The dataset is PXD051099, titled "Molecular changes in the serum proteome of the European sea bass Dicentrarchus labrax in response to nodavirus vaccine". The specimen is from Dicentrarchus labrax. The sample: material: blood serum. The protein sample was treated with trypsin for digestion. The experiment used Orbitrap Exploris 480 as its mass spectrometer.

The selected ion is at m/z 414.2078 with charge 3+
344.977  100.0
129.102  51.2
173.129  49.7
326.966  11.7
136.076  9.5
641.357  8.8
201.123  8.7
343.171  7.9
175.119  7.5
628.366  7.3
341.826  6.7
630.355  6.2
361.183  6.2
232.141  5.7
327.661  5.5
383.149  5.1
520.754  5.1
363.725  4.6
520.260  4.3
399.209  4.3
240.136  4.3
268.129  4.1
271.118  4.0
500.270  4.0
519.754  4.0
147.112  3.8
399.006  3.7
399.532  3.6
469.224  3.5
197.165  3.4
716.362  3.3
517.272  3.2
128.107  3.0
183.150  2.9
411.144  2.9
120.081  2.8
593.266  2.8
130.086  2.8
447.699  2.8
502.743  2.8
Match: not identified